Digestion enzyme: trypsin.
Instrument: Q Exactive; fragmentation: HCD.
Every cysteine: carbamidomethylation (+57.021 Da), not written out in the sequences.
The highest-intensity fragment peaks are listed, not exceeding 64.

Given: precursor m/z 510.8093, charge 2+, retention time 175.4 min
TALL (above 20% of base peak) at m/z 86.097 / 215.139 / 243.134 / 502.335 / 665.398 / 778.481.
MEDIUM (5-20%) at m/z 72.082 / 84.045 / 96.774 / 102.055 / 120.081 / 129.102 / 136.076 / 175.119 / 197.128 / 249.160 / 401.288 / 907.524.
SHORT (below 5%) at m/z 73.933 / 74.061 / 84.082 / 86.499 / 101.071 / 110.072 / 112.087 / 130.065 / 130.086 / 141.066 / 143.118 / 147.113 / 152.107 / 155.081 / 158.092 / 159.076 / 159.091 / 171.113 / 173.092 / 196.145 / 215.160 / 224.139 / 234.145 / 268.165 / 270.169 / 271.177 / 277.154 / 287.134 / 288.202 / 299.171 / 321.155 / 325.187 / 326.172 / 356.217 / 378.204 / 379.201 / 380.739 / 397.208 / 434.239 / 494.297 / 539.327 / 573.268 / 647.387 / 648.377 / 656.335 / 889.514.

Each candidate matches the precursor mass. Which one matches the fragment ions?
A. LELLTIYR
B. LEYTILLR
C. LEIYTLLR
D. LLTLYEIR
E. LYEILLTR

LEIYTLLR (C). Matching the b and y ions to the spectrum gives 6 for A, 6 for B, 9 for C, 3 for D and 4 for E.

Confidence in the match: 99%
Peaks accounted for:
74.061: imm. T
84.045: imm. E-18
86.097: imm. L/I
102.055: imm. E
112.087: imm. R-17
136.076: imm. Y
158.092: y1-17
175.119: y1
215.139: a2
243.134: b2
249.160: internal-IY-28
271.177: y2-17
277.154: internal-IY
288.202: y2
356.217: b3
378.204: internal-IYT
380.739: y6-18^2
401.288: y3
502.335: y4
647.387: y5-18
648.377: y5-17
665.398: y5
778.481: y6
889.514: y7-18
907.524: y7